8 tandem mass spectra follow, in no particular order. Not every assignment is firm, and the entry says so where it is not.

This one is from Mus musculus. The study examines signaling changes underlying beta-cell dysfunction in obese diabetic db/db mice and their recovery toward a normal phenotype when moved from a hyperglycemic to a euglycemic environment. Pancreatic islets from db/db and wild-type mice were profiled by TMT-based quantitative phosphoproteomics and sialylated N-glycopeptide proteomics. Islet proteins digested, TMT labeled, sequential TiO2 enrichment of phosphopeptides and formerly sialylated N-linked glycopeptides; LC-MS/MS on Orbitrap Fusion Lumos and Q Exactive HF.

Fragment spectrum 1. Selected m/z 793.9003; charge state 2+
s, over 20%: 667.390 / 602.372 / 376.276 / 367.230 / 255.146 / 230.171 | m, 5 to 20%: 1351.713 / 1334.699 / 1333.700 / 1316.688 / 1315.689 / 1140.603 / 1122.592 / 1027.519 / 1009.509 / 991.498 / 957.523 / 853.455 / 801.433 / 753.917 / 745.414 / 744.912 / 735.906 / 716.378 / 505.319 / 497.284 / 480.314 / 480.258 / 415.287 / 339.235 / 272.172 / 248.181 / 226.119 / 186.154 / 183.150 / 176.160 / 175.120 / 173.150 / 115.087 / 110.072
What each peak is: {"y1": 175.12, "y2": 272.17, "y4": 497.28, "y6": 667.39, "y8": 853.46, "b1": 367.23, "b2": 480.31, "y2-NH3": 255.15, "y4-NH3": 480.26, "y10-H3PO4": 1009.51, "y11-H3PO4": 1122.59, "a1": 339.24, "parent-H3PO4++": 744.91, "immonium H": 110.07, "tag ion": 230.17, "parent-H3PO4++ isotope": 745.41}
Assignment: (tmt)-HLSS(ph)GEGLPQPR
Conf.: 60%
Could also be: (tmt)-HLS(ph)SGEGLPQPR (40%)
Positional isomers that this scan does not fully resolve.
Source protein: Neural proliferation differentiation and control protein 1 (Npdc1, Q64322); Location: 83-94

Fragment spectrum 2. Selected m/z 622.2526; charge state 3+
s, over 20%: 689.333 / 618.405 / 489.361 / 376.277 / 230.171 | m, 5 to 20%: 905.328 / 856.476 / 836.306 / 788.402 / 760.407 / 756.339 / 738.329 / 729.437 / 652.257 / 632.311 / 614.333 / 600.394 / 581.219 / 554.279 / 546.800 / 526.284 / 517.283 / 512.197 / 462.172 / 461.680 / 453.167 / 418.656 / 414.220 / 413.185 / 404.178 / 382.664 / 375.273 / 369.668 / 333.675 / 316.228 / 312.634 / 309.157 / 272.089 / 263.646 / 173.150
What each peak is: {"y1": 376.28, "y2": 489.36, "y3": 618.41, "b2": 512.20, "y3-H2O": 600.39, "y4-NH3": 729.44, "b2-H3PO4": 414.22, "b3-H3PO4": 581.22, "b4-H3PO4": 652.26, "tag ion": 230.17}
Assignment: (tmt)-S(ph)DS(ph)AS(ph)DSQEIK(tmt)
Conf.: 75%
Could also be: (tmt)-S(ph)DS(ph)ASDS(ph)QEIK(tmt) (20%)
Positional isomers that this scan does not fully resolve.
Source protein: Glycylpeptide N-tetradecanoyltransferase 2 (Nmt2, O70311); Location: 66-76

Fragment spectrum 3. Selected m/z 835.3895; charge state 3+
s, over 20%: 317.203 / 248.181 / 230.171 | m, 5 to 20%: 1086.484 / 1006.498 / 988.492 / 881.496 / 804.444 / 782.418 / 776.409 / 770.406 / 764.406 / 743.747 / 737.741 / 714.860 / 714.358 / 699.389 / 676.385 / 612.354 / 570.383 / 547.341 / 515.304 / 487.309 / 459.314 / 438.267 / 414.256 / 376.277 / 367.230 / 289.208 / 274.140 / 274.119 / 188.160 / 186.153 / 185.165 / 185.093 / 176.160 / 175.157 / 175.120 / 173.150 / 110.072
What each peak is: no assignments
Assignment: no confident match

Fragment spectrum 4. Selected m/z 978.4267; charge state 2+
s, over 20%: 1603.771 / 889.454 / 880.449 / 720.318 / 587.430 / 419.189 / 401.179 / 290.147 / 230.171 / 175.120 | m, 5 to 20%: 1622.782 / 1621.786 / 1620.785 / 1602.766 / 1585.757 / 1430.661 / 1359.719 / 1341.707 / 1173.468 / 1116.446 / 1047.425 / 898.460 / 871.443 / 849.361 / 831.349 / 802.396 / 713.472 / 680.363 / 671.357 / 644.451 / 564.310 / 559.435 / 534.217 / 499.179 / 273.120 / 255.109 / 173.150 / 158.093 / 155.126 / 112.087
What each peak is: {"y1": 175.12, "y2": 290.15, "y3": 419.19, "y4": 534.22, "y6": 720.32, "y7": 849.36, "b1": 587.43, "b2": 644.45, "y1-NH3": 158.09, "y2-NH3": 273.12, "y3-H2O": 401.18, "y7-H2O": 831.35, "y9-H3PO4": 1047.43, "b3-H3PO4": 713.47, "a1": 559.44, "immonium R-NH3": 112.09, "tag ion": 230.17}
Assignment: (tmt)-K(tmt)GS(ph)S(ph)EESVDEDR
Conf.: 95%
Share of listed intensity explained: 59%; Source protein: Ankyrin-2 (Ank2, Q8C8R3); Location: 1697-1708

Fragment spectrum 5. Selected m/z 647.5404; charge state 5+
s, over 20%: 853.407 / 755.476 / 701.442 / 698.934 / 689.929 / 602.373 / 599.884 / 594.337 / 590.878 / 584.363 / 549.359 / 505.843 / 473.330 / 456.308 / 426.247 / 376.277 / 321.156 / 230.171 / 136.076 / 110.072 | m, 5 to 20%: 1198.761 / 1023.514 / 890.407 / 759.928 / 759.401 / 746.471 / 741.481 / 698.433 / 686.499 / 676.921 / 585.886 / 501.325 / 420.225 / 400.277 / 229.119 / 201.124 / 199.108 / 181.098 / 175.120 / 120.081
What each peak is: no assignments
Assignment: no confident match

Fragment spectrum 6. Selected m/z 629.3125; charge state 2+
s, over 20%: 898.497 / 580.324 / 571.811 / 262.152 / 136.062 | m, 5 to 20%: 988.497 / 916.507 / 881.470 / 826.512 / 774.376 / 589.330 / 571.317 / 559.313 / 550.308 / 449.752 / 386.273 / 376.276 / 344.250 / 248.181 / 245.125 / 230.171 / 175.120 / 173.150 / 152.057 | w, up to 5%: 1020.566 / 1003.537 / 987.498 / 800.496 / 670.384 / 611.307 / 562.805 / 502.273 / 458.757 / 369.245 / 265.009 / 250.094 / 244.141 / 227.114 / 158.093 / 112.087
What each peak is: {"y1": 175.12, "y2": 262.15, "b1": 386.27, "b5": 881.47, "y1-NH3": 158.09, "y2-H2O": 244.14, "y2-NH3": 245.13, "y7-H3PO4": 774.38, "b4-H3PO4": 670.38, "b6-H3PO4": 898.50, "b6-H3PO4++": 449.75, "parent-H3PO4++": 580.32, "immonium R-NH3": 112.09, "tag ion": 230.17}
Assignment: (tmt)-RSQS(ph)LDSR
Conf.: 55%
Could also be: (tmt)-RS(ph)QSLDSR (40%)
Positional isomers that this scan does not fully resolve.
Source protein: Cingulin (Cgn, P59242); Location: 205-212

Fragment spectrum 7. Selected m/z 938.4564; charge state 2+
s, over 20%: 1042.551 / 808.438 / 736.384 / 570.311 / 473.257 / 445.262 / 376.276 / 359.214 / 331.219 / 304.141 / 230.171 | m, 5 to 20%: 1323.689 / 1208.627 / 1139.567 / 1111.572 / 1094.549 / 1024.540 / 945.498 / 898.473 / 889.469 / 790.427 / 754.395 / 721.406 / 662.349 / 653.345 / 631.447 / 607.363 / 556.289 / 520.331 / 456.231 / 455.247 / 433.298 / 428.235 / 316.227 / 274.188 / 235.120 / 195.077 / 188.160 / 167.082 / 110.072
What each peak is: {"y1": 376.28, "y2": 433.30, "y3": 520.33, "y4": 607.36, "y5": 721.41, "y6": 808.44, "y7": 945.50, "y8": 1042.55, "b1": 359.21, "b2": 473.26, "b3": 570.31, "y6-H2O": 790.43, "y8-H2O": 1024.54, "y9-H3PO4": 1111.57, "y9-H3PO4++": 556.29, "y10-H3PO4": 1208.63, "y11-H3PO4++": 653.35, "b2-H2O": 455.25, "b2-NH3": 456.23, "b5-H3PO4": 736.38, "a1": 331.22, "a2": 445.26, "parent-H3PO4++": 889.47, "internal PH": 235.12, "immonium H": 110.07, "tag ion": 230.17}
Assignment: (tmt)-ENPPS(ph)PHSNSSGK(tmt)
Conf.: 99%
Share of listed intensity explained: 81%; Source protein: Swi5-dependent recombination DNA repair protein 1 homolog (Sfr1, Q8BP27); Location: 111-123

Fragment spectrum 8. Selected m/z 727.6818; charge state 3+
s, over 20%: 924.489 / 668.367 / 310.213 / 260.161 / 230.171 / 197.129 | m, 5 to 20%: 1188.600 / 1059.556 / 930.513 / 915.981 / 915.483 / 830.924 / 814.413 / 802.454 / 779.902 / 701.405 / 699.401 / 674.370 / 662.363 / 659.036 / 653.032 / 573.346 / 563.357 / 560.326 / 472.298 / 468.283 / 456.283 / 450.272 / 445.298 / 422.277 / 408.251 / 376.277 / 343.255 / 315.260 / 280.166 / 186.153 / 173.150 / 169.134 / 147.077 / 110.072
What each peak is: {"y1": 376.28, "b1": 343.26, "b2": 472.30, "b3": 573.35, "b4": 701.41, "y2-H3PO4": 445.30, "y3-H3PO4": 560.33, "y5-H3PO4++": 408.25, "a1": 315.26, "tag ion": 230.17}
Assignment: (tmt)-IETQT(ph)QEEVRDS(ph)K(tmt)
Conf.: 98%
Share of listed intensity explained: 36%; Source protein: Secretogranin-2 (Scg2, Q03517); Location: 259-271